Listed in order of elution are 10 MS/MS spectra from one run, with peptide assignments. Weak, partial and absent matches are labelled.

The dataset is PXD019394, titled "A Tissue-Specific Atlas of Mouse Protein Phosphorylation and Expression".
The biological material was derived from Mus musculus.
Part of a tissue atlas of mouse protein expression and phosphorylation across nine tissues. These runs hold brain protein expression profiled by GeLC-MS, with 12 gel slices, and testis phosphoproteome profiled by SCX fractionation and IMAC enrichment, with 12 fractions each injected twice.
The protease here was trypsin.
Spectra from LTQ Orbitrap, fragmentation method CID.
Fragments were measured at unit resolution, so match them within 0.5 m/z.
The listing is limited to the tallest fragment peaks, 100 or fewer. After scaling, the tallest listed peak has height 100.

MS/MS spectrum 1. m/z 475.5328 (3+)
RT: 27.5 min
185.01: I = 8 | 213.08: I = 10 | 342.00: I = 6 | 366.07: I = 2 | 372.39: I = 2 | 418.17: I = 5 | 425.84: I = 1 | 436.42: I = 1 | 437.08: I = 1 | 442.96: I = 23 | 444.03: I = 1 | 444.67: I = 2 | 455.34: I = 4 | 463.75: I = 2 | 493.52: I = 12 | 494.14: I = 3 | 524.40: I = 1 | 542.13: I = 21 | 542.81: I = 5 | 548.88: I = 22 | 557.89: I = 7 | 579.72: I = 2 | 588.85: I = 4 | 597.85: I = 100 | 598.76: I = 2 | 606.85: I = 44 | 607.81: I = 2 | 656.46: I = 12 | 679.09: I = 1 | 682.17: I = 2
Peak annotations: 418.17 is y4; 682.17 is y6; 494.14 is y8^2+; 542.13 is y9^2+; 606.85 is y10^2+; 656.46 is y11^2+; 213.08 is b2; 557.89 is y10-H3PO4^2+; 597.85 is y10-H2O^2+; 455.34 is b8-H3PO4^2+; 185.01 is a2; 442.96 is parent-H3PO4^3+
Likeliest peptide: LVEPHS[+79.9663]PS[+79.9663]PSSK
Confidence in the match: 90%

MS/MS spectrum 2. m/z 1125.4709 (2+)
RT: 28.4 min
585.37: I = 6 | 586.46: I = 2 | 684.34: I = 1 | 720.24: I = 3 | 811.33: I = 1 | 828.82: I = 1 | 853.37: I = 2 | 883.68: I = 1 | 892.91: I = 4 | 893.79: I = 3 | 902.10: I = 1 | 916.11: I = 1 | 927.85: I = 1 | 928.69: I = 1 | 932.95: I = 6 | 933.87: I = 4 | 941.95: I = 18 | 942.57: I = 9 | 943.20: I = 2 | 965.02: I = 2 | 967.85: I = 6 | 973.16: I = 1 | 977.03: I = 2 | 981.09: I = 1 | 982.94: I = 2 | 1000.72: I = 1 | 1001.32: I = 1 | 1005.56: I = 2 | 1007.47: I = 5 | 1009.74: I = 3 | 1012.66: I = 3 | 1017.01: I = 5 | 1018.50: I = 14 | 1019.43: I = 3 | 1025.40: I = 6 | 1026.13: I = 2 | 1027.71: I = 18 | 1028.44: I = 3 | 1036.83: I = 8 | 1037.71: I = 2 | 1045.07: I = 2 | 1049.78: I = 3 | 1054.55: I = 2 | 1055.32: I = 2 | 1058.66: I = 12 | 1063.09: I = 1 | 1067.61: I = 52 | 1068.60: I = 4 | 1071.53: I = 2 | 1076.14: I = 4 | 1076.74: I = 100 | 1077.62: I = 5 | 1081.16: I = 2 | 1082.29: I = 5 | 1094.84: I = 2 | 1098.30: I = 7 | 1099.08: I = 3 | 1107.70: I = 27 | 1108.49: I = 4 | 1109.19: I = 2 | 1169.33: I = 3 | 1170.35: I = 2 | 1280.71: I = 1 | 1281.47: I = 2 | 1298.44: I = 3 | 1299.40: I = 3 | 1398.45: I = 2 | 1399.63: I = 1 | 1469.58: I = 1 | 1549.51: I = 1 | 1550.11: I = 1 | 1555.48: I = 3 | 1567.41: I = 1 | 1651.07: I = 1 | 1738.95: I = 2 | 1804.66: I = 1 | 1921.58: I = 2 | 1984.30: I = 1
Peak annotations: 585.37 is y5; 1169.33 is y10; 1298.44 is y11; 941.95 is y17^2+; 1025.40 is y18^2+; 1071.53 is y10-H3PO4; 892.91 is y17-H3PO4^2+; 932.95 is y17-H2O^2+; 684.34 is b7-H3PO4; 1076.74 is parent-H3PO4^2+; 586.46 is y5 iso1; 1170.35 is y10 iso1
Likeliest peptide: AES[+79.9663]PETSAVESTQST[+79.9663]PQKGR
Confidence in the match: 70%
Alternative assignments: AES[+79.9663]PETSAVESTQS[+79.9663]TPQKGR 25%

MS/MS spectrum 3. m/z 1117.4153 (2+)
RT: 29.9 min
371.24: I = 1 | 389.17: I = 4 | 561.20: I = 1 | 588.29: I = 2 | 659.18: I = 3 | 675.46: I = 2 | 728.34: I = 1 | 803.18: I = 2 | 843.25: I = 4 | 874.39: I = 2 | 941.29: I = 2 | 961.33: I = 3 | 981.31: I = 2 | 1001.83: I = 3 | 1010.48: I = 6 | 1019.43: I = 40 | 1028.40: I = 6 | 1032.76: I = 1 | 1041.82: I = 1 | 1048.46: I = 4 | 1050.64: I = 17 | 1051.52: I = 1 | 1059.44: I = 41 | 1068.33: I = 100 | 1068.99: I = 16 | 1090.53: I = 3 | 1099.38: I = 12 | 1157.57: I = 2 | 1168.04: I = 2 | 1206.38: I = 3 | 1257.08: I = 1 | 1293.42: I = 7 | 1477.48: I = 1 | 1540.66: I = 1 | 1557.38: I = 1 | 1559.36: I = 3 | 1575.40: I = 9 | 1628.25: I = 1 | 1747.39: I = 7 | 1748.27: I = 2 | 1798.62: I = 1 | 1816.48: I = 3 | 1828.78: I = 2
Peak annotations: 874.39 is y9; 961.33 is y10; 1048.46 is y11; 1206.38 is y13; 1293.42 is y14; 1575.40 is y16; 1747.39 is y18; 659.18 is b5; 941.29 is b7; 1559.36 is b14; 1477.48 is y16-H3PO4; 1816.48 is y19-H3PO4; 389.17 is b3-H3PO4; 561.20 is b5-H3PO4; 843.25 is b7-H3PO4; 1068.33 is parent-H3PO4^2+; 1748.27 is y18 iso1
Likeliest peptide: RYS[+79.9663]GDS[+79.9663]DSSASSAQSGPMGAR
Confidence in the match: 95%

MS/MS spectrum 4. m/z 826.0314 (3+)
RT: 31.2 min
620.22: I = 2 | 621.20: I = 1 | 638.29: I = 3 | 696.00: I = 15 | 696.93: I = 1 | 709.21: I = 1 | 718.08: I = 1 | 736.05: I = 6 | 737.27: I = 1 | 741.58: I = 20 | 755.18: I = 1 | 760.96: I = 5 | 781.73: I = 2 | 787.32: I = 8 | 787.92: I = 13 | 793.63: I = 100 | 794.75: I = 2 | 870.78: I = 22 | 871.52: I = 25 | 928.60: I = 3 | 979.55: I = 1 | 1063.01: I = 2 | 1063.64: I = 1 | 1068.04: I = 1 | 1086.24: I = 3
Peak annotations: 696.00 is y12^2+; 870.78 is y16^2+; 928.60 is y17^2+; 741.58 is y21^3+; 736.05 is b7; 1086.24 is b11; 793.63 is parent-H3PO4^3+
Likeliest peptide: SS[+79.9663]PPATDPGPVPSS[+79.9663]PSQEPPTKR
Confidence in the match: 30%
Alternative assignments: SS[+79.9663]PPATDPGPVPSSPSQEPPT[+79.9663]KR 5%; SS[+79.9663]PPATDPGPVPS[+79.9663]SPSQEPPTKR 5%; SS[+79.9663]PPATDPGPVPSSPS[+79.9663]QEPPTKR 5%

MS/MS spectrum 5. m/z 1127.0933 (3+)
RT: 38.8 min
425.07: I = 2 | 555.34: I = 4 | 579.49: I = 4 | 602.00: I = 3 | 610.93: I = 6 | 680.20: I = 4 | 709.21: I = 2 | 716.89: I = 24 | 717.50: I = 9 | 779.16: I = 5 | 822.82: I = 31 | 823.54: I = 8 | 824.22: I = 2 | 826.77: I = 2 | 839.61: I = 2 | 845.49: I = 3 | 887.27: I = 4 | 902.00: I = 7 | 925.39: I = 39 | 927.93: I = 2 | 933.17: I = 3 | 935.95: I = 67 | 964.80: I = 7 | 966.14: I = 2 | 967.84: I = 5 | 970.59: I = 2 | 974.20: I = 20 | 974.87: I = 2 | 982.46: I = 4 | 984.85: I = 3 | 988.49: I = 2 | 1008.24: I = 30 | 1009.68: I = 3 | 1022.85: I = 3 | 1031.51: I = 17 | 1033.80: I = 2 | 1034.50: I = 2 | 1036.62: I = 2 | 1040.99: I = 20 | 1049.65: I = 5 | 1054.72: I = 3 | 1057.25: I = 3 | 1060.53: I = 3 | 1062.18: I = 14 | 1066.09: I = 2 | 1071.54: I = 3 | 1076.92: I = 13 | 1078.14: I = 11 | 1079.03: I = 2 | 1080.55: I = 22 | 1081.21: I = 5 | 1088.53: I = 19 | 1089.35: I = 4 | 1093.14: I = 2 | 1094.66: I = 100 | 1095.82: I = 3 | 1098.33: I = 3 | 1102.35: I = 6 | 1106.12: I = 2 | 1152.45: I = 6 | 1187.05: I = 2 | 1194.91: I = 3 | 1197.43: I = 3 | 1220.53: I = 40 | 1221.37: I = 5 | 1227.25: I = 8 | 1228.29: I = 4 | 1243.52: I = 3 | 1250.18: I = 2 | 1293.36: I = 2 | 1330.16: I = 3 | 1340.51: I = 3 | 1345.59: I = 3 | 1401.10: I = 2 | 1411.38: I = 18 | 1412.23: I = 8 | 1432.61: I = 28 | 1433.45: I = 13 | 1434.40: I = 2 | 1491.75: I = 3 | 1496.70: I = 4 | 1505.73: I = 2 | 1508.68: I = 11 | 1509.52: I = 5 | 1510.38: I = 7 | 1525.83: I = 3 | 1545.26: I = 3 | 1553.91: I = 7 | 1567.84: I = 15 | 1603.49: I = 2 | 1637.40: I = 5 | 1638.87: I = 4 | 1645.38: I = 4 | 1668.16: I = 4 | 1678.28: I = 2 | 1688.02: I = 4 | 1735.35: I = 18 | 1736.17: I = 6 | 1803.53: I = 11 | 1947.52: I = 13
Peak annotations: 1220.53 is y11; 1432.61 is y13; 716.89 is y13^2+; 822.82 is y15^2+; 887.27 is y16^2+; 935.95 is y17^2+; 1076.92 is y19^2+; 680.20 is b6; 1098.33 is b9; 1227.25 is b10; 1735.35 is b14; 1947.52 is b16; 974.20 is b16^2+; 1022.85 is b17^2+; 1080.55 is b18^2+; 1401.10 is b24^2+; 1567.84 is b27^2+; 1081.21 is b9-NH3; 1411.38 is b12-H3PO4; 1637.40 is b14-H3PO4; 925.39 is b16-H3PO4^2+; 1031.51 is b18-H3PO4^2+; 1553.91 is b28-H3PO4^2+; 1094.66 is parent-H3PO4^3+; 1228.29 is b10 iso1; 1412.23 is b12-H3PO4 iso1; 1433.45 is y13 iso1; 1736.17 is b14 iso1
Likeliest peptide: S[+79.9663]GDPRSC[+57.0215]EEES[+79.9663]DPEPDPDPDTQAEAYVAR
Confidence in the match: 75%
Alternative assignments: SGDPRS[+79.9663]C[+57.0215]EEES[+79.9663]DPEPDPDPDTQAEAYVAR 20%

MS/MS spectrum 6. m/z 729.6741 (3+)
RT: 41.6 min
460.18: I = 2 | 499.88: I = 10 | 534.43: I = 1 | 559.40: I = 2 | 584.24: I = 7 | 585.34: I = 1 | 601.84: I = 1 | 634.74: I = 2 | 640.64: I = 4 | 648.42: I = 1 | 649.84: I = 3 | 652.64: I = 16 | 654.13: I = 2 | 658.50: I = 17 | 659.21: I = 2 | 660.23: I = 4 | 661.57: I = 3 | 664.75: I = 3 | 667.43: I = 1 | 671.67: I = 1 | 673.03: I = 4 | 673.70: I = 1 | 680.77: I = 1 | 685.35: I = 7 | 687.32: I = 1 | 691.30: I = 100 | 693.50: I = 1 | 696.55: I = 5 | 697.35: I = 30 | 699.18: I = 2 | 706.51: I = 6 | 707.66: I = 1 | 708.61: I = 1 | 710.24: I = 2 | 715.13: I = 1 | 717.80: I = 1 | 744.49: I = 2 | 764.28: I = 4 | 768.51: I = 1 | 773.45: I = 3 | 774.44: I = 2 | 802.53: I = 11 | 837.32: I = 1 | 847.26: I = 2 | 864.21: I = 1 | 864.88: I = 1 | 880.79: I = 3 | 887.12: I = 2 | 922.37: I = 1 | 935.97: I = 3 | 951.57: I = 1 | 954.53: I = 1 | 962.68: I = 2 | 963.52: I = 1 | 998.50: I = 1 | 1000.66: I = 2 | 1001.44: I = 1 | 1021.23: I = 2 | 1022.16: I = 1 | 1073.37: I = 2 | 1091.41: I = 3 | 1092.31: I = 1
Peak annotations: 660.23 is y6; 773.45 is y7; 499.88 is y9^2+; 802.53 is y14^2+; 584.24 is b5; 764.28 is b13^2+; 661.57 is y12-H3PO4^2+; 935.97 is y16-H2O^2+; 1091.41 is b10-H3PO4; 634.74 is b11-H2O^2+; 658.50 is b12-H3PO4^2+; 697.35 is parent-H3PO4^3+; 585.34 is b5 iso1; 1092.31 is b10-H3PO4 iso1
Likeliest peptide: GLQERPSS[+79.9663]SS[+79.9663]PQLTVDVVK
Confidence in the match: 50%
Alternative assignments: GLQERPSSS[+79.9663]S[+79.9663]PQLTVDVVK 25%; GLQERPS[+79.9663]SSS[+79.9663]PQLTVDVVK 10%; GLQERPSS[+79.9663]S[+79.9663]SPQLTVDVVK 5%

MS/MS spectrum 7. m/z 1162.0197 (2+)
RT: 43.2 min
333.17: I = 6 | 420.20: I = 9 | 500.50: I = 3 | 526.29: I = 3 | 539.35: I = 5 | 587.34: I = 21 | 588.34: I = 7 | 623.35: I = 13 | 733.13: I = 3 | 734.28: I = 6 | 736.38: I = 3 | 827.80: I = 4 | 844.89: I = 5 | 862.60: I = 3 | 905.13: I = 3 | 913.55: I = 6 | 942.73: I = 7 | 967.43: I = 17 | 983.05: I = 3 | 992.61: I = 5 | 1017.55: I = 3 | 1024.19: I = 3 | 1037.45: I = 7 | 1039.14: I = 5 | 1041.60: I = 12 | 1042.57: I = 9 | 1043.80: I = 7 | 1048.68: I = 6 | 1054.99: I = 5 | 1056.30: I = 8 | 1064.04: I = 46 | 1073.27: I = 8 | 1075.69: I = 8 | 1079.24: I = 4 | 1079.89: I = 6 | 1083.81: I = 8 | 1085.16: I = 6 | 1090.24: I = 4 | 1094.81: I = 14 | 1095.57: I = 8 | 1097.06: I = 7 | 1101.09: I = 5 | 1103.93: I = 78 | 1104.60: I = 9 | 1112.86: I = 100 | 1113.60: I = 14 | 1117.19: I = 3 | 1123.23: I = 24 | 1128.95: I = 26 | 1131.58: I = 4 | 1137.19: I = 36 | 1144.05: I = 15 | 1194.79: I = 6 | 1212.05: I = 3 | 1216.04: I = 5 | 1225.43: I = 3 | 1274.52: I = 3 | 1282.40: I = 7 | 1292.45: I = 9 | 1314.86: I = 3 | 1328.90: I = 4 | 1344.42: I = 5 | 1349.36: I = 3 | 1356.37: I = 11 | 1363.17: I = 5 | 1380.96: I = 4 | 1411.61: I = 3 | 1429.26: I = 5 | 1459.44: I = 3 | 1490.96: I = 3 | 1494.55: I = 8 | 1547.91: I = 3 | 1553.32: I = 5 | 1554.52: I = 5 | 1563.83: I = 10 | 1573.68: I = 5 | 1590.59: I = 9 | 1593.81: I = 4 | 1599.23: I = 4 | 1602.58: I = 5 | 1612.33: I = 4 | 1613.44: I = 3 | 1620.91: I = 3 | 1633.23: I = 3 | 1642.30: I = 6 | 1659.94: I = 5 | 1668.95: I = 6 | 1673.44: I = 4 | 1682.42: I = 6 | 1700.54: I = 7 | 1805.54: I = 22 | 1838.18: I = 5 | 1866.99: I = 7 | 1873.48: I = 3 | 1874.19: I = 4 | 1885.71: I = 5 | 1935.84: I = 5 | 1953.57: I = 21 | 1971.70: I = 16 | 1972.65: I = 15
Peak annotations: 526.29 is y4; 623.35 is y5; 967.43 is y8; 1282.40 is y11; 1494.55 is y13; 1593.81 is y14; 1805.54 is y16; 1083.81 is y19^2+; 1041.60 is b9; 1356.37 is b12; 734.28 is y6-NH3; 1971.70 is y18-H3PO4; 333.17 is b3-H2O; 420.20 is b4-H3PO4; 1602.58 is b15-H3PO4; 587.34 is a5; 1112.86 is parent-H3PO4^2+; 1042.57 is b9 iso1
Likeliest peptide: RPPS[+79.9663]PDVIVLSDSEQPSS[+79.9663]PR
Confidence in the match: 70%
Alternative assignments: RPPS[+79.9663]PDVIVLSDSEQPS[+79.9663]SPR 25%

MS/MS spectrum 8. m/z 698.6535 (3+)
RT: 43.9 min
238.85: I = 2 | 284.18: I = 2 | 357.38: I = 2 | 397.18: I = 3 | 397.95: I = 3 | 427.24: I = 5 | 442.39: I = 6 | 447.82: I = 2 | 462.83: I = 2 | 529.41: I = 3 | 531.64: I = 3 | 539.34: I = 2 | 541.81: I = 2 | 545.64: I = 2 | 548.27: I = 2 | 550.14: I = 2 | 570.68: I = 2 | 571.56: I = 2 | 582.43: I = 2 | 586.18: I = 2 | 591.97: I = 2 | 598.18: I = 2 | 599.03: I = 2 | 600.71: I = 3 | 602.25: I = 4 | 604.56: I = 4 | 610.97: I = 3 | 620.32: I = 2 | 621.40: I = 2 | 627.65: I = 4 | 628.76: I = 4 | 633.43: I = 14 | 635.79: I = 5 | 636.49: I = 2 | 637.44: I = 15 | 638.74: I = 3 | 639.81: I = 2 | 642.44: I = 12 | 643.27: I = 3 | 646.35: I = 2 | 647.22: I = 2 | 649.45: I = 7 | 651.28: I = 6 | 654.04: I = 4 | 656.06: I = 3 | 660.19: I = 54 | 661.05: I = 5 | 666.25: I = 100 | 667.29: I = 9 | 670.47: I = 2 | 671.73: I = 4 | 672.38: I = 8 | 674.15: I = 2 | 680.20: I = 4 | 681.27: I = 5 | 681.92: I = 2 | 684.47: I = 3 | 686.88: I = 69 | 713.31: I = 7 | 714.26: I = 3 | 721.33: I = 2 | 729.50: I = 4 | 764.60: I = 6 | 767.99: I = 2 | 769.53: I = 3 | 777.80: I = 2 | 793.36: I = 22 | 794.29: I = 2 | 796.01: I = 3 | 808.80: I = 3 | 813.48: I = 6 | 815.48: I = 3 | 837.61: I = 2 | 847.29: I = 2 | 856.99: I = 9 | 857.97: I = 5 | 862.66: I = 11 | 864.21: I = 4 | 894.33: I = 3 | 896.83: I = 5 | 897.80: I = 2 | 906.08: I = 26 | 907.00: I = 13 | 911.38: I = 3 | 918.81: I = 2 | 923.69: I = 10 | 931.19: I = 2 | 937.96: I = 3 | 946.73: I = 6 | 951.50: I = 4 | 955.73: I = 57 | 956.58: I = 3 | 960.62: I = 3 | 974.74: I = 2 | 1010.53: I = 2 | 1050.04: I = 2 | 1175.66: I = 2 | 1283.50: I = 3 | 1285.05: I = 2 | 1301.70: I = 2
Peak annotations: 793.36 is y7; 894.33 is y8; 671.73 is y12^2+; 862.66 is y15^2+; 906.08 is y16^2+; 955.73 is y17^2+; 637.44 is y17^3+; 284.18 is b3; 960.62 is b18^2+; 856.99 is y16-H3PO4^2+; 602.25 is b12-H3PO4^2+; 911.38 is b18-H3PO4^2+; 642.44 is b12-H2O^2+ or y18-H3PO4^3+; 666.25 is parent-H3PO4^3+; 794.29 is y7 iso1
Likeliest peptide: AIVSPFHS[+79.9663]PPSTPSS[+79.9663]PGIR
Confidence in the match: 55%
Alternative assignments: AIVSPFHS[+79.9663]PPSTPS[+79.9663]SPGIR 30%; AIVS[+79.9663]PFHSPPSTPSS[+79.9663]PGIR 5%

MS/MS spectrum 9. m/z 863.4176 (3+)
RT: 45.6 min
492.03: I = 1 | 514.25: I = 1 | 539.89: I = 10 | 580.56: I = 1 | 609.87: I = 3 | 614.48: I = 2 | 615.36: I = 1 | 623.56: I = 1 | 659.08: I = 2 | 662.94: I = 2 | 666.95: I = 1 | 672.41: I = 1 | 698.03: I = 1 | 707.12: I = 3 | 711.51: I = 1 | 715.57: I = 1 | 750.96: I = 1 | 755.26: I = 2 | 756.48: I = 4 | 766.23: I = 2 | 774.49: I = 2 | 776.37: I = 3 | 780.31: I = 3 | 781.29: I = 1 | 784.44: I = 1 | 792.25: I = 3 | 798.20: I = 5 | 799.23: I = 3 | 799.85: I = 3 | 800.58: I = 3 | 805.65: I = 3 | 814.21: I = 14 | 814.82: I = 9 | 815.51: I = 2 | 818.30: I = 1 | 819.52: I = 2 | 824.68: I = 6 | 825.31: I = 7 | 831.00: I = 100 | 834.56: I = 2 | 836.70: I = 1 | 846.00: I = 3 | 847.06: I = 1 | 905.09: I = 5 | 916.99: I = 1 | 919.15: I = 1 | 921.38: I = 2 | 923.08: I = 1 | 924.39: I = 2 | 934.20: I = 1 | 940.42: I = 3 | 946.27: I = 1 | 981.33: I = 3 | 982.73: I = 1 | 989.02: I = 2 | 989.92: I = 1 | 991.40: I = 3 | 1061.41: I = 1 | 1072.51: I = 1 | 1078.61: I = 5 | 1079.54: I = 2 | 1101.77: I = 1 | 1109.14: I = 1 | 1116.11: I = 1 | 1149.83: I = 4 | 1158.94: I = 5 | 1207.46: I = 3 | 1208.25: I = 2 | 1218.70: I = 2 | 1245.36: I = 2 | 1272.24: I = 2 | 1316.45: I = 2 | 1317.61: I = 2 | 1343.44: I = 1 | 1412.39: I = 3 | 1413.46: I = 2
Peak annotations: 756.48 is y6; 1078.61 is y10; 539.89 is y10^2+; 659.08 is y12^2+; 905.09 is y17^2+; 780.31 is b8; 991.40 is b10; 1218.70 is y12-H3PO4; 609.87 is y12-H3PO4^2+; 755.26 is b16-H3PO4^2+; 831.00 is parent-H3PO4^3+; 781.29 is b8 iso1; 1079.54 is y10 iso1
Likeliest peptide: GSGRSS[+79.9663]PAPNPALAS[+79.9663]PGPAQLQLVR
Confidence in the match: 75%
Alternative assignments: GSGRS[+79.9663]SPAPNPALAS[+79.9663]PGPAQLQLVR 10%; GS[+79.9663]GRSSPAPNPALAS[+79.9663]PGPAQLQLVR 10%

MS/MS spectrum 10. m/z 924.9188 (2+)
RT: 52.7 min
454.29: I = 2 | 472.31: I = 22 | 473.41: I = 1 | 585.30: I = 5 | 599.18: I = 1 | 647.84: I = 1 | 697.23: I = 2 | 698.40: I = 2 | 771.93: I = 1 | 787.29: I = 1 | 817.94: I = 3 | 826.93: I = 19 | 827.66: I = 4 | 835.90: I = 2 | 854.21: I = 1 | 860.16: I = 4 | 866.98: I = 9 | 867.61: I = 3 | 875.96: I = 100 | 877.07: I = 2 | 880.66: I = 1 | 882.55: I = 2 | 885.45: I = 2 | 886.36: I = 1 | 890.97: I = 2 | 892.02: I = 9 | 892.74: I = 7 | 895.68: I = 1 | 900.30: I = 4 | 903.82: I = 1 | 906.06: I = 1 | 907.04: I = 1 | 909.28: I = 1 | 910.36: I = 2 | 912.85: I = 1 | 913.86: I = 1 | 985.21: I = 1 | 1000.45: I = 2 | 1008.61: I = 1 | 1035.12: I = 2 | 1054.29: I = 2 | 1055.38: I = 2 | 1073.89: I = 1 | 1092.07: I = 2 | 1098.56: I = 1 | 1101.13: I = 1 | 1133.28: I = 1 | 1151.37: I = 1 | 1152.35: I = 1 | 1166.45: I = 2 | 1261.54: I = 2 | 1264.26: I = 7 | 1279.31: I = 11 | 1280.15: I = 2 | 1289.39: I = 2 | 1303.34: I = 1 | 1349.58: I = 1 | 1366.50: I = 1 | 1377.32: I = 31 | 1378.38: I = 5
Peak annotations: 472.31 is y4; 585.30 is y5; 698.40 is y6; 827.66 is y7; 1264.26 is b11; 1377.32 is b12; 1054.29 is y10-H3PO4; 599.18 is b6-H3PO4; 1166.45 is b11-H3PO4; 1279.31 is b12-H3PO4; 875.96 is parent-H3PO4^2+; 473.41 is y4 iso1; 1055.38 is y10-H3PO4 iso1; 1280.15 is b12-H3PO4 iso1; 1378.38 is b12 iso1
Likeliest peptide: [-17.0265]-QPAS[+79.9663]LHGST[+79.9663]ELLPLSR
Confidence in the match: 60%
Alternative assignments: [-17.0265]-QPAS[+79.9663]LHGS[+79.9663]TELLPLSR 35%